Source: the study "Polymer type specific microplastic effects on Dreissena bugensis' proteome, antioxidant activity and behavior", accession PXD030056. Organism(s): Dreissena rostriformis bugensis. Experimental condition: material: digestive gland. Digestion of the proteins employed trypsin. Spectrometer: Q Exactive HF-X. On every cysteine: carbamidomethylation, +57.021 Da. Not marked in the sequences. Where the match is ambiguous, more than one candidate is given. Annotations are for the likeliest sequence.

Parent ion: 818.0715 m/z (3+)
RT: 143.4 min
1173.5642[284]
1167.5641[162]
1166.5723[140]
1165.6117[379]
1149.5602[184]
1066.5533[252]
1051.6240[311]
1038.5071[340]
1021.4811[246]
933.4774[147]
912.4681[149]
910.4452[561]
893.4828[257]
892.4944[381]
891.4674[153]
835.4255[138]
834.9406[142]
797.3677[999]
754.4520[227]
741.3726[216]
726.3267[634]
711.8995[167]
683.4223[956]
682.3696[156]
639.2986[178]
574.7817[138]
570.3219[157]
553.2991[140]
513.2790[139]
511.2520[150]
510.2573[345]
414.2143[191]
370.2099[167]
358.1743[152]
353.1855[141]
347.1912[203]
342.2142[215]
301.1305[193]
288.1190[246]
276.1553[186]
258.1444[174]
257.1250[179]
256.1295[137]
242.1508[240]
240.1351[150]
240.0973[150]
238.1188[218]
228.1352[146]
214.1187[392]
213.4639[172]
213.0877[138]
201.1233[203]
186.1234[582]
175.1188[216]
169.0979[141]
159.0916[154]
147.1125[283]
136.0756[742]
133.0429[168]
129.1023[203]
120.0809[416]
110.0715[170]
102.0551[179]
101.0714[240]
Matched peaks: 147.1125 y1, 276.1553 y2, 347.1912 y3, 510.2573 y4, 639.2986 y5, 726.3267 y6, 797.3677 y7, 910.4452 y8, 1038.5071 y9, 1166.5723 y10, 214.1187 b2, 358.1743 b4, 570.3219 b6, 1173.5642 b12, 129.1023 y1-H2O, 258.1444 y2-H2O, 1021.4811 y9-NH3, 511.2520 y9-NH3^2, 1149.5602 y10-NH3, 574.7817 y10-H2O^2, 553.2991 b6-NH3, 741.3726 b8-NH3, 186.1234 a2, 201.1233 int SI, 242.1508 int IQ, 257.1250 int QQ, 288.1190 int SAE, 370.2099 int IQQ, 101.0714 Q immonium, 102.0551 E immonium, 136.0756 Y immonium
ID: NVGSIVGMQSAEIQQIASEYAEK (high, 99%)
Modifications: none; Formula: C104H170N28O38S; Explained intensity: 56%; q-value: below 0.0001; Source protein: Coiled-coil domain-containing protein 93 (DPMN_062240, A0A9D4C8I1); Protein positions: 290-312